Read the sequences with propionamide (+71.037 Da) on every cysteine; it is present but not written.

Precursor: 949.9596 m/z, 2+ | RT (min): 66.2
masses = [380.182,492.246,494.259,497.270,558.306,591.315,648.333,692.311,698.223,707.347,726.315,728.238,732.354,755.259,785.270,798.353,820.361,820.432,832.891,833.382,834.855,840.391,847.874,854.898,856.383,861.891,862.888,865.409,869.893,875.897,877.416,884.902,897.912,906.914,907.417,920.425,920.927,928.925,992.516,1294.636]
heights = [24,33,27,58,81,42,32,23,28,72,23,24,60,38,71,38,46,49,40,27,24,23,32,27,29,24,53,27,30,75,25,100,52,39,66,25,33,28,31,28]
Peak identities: y6 (707.35) | y7 (820.43) | y9 (992.52) | y12 (1294.64) | b6 (692.31)
Best match: AVCM[Oxidation]LSNTTAIAEAW[Trp->Kynurenin]AR 35%

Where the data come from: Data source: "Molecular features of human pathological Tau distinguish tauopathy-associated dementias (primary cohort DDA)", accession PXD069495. Sampled organism(s): Homo sapiens. Protein cleavage by trypsin. The measurements were made on timsTOF Pro.